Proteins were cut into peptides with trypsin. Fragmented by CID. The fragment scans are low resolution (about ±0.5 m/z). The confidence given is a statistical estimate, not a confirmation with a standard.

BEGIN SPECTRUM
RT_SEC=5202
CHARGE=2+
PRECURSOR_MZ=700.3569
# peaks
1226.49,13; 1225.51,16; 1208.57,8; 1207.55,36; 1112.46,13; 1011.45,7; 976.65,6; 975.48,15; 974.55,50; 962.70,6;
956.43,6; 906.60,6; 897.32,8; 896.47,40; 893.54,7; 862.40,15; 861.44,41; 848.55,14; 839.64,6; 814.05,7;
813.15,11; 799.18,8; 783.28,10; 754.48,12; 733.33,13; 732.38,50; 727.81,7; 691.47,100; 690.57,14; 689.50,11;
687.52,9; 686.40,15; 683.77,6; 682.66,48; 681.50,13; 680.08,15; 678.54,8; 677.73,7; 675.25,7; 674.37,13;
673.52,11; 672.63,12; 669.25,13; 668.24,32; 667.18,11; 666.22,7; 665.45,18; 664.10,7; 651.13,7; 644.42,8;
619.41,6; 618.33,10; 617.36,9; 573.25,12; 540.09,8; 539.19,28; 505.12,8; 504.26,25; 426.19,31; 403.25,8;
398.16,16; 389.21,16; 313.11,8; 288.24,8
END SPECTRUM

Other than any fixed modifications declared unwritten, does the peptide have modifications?
Yes, the peptide bears cyclisation to pyroglutamate on the N-terminus.

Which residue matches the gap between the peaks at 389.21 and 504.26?
Difference 115.05, in line with aspartate (D) (residue mass 115.03).

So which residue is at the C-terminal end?
Arginine, i.e. R.

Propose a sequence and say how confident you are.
{"(-17.03)-QSNILEDLDTLR": "secure, 99%"}

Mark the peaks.
y2	288.24
y3	389.21
y4	504.26
y5	617.36
y6	732.38
y7	861.44
y8	974.55
b3	313.11
b4	426.19
b5	539.19
b6	668.24
b7	783.28
b8	896.47
b9	1011.45
b10	1112.46
b11	1225.51
y8-H2O	956.43
b11-H2O	1207.55
a4	398.16
p-H2O^2+	691.47
y4 iso1	505.12
b5 iso1	540.09
b6 iso1	669.25
y6 iso1	733.33
y7 iso1	862.40
b8 iso1	897.32
y8 iso1	975.48
b11 iso1	1226.49

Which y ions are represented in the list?
y2, y3, y4, y5, y6, y7 and y8.

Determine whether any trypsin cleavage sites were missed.
None present.

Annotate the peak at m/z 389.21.
The ion y3 accounts for m/z 389.21: the last 3 residues (TLR), charge 1+.